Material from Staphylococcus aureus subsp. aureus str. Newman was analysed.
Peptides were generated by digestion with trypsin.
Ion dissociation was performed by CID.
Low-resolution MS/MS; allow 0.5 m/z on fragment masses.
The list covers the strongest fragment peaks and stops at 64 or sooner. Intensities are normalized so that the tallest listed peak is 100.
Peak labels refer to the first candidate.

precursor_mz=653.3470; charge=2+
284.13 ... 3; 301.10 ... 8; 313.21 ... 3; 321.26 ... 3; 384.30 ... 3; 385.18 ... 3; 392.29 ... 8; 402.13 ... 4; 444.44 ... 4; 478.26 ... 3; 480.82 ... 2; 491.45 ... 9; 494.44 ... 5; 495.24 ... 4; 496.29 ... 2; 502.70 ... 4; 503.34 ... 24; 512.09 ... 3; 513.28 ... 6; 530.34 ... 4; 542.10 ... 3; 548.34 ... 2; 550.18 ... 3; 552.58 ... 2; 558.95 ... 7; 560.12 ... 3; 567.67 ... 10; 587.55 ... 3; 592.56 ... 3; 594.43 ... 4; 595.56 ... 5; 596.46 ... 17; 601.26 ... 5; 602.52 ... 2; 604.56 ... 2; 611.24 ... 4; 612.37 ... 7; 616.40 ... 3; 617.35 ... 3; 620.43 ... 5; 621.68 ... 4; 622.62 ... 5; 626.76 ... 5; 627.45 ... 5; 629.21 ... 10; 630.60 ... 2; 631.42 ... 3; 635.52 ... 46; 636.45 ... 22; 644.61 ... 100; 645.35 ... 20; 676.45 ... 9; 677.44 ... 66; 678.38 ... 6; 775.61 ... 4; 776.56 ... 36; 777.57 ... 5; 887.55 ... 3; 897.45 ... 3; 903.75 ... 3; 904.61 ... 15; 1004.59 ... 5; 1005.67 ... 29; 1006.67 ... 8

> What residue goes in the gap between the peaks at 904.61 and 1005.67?
Spacing 101.06 -> threonine (T), residue mass 101.05.

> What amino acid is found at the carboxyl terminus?
Residue: arginine (R).

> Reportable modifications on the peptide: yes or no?
The answer is yes: a heavy SILAC label on K11 and a heavy SILAC label on R12.

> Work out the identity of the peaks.
y2 (321.26), y3 (392.29), y4 (491.45), y5 (620.43), y6 (677.44), y7 (776.56), y8 (904.61), y9 (1005.67), y9(2+) (503.34), y11(2+) (596.46), b3 (301.10), b4 (402.13), b5 (530.34), b6 (629.21), y5-18 (602.52), y8-17 (887.55), b3-17 (284.13), b4-17 (385.18), b5-17 (513.28), b6-18 (611.24), b6-17 (612.37), b9-17 (897.45), parent-18(2+) (644.61), y6 M+1 (678.38), y7 M+1 (777.57), y9 M+1 (1006.67)

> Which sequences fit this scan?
{"NGETQVGEVAK[+8.0142]R[+10.0083]": "99%"}

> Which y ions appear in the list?
y2, y3, y4, y5, y6, y7, y8, y9 and y11.

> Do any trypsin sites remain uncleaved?
No.

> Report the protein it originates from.
Chaperone protein DnaK (dnaK, A6QHC3), residues 44 to 55.

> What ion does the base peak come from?
What appears at m/z 644.61 is parent-18(2+), namely the whole peptide after loss of water.